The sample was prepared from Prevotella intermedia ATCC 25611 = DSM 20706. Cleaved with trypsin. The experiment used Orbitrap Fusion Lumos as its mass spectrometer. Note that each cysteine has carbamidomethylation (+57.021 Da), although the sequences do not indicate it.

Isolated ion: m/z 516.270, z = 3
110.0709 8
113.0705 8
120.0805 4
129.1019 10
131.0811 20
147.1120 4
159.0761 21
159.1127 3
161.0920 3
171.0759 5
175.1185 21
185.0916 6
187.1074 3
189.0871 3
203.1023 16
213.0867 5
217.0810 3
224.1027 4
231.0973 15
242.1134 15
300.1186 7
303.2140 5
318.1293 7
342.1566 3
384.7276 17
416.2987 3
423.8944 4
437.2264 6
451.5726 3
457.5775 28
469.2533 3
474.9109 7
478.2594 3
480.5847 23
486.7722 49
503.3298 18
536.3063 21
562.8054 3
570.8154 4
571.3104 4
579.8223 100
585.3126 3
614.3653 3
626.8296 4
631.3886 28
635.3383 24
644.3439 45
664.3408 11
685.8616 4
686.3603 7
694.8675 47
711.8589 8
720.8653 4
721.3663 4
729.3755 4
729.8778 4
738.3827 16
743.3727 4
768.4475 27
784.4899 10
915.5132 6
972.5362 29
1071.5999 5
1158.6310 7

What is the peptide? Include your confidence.
ASTESVGFHQSLKR
How sure: very strong

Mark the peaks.
y(1)+ at 175.1185 | y(2)+ at 303.2140 | y(3)+ at 416.2987 | y(4)+ at 503.3298 | y(5)+ at 631.3886 | y(6)+ at 768.4475 | y(6)++ at 384.7276 | y(7)+ at 915.5132 | y(8)+ at 972.5362 | y(8)++ at 486.7722 | y(9)+ at 1071.5999 | y(9)++ at 536.3063 | y(10)+ at 1158.6310 | y(10)++ at 579.8223 | y(11)++ at 644.3439 | y(12)++ at 694.8675 | y(13)++ at 738.3827 | b(2)+ at 159.0761 | y(5)-NH3+ at 614.3653 | y(8)-NH3++ at 478.2594 | y(10)-H2O++ at 570.8154 | y(10)-NH3++ at 571.3104 | y(11)-H2O++ at 635.3383 | y(12)-H2O++ at 685.8616 | y(12)-NH3++ at 686.3603 | y(13)-H2O++ at 729.3755 | b(3)-H2O+ at 242.1134 | a(2)+ at 131.0811 | internal-SV-CO at 159.1127 | internal-ST-CO at 161.0920 | internal-ST-H2O at 171.0759 | internal-SV at 187.1074 | internal-ST at 189.0871 | internal-TE-CO at 203.1023 | internal-TE-H2O at 213.0867 | internal-ES at 217.0810 | internal-TE at 231.0973 | internal-STE-H2O at 300.1186 | internal-STE at 318.1293 | internal-GFH at 342.1566 | immonium H at 110.0709 | immonium F at 120.0805 | y(13)-H2O++ isotope at 729.8778